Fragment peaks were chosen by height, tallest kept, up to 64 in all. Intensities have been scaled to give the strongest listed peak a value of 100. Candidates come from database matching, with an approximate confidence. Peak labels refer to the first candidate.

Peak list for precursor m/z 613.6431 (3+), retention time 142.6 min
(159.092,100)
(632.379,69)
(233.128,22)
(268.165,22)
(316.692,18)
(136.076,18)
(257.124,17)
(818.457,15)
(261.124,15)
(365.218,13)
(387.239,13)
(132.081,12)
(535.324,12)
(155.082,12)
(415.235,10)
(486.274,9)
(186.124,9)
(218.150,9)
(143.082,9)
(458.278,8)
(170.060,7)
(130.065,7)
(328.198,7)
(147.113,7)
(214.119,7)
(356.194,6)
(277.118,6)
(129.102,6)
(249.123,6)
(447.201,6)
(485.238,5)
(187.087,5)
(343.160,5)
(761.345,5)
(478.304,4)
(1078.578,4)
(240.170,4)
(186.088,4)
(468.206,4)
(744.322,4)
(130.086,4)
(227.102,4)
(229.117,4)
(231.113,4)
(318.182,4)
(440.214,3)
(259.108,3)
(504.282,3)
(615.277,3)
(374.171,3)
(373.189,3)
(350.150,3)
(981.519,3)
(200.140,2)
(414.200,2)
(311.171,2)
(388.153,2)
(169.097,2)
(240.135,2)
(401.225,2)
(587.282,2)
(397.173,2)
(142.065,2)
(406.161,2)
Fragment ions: y(1) = 147.113 | y(2) = 218.150 | y(3) = 365.218 | y(4) = 478.304 | y(5) = 535.324 | y(5)^2 = 268.165 | y(6) = 632.379 | y(6)^2 = 316.692 | y(7) = 818.457 | y(8) = 981.519 | y(9) = 1078.578 | b(2) = 143.082 | b(3) = 257.124 | b(4) = 356.194 | b(5) = 485.238 | b(7) = 761.345 | y(1)-H2O = 129.102 | y(1)-NH3 = 130.086 | y(2)-H2O = 200.140 | b(5)-NH3 = 468.206 | b(6)-NH3 = 615.277 | b(7)-NH3 = 744.322 | a(4) = 328.198 | int. PG = 155.082 | int. AN = 186.088 | int. NV-CO = 186.124 | int. NV = 214.119 | int. EP = 227.102 | int. VE = 229.117 | int. PY-CO = 233.128 | int. EF-CO = 249.123 | int. EF-H2O = 259.108 | int. PY = 261.124 | int. EF = 277.118 | int. GLF = 318.182 | int. NVE = 343.160 | int. YW = 350.150 | int. FEP = 374.171 | int. EFE-H2O = 388.153 | int. EFE = 406.161 | int. ANVE = 414.200 | int. PGLF = 415.235 | int. PYW = 447.201 | int. PGLFA = 486.274 | immonium Y = 136.076 | immonium W = 159.092
Sequences that fit:
#1 AANVEFEPYWPGLFAK (prob. 99%)
Modified residues: none; Monoisotopic mass: 1837.9039 Da; Precursor error: +1.9 ppm; Matched intensity: 86%; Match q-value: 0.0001; Residues whose order the peaks leave open: F6-E7

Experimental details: Species listed for the study: Caenorhabditis elegans and Homo sapiens. The sample was digested using trypsin. Acquired on Q Exactive HF with HCD.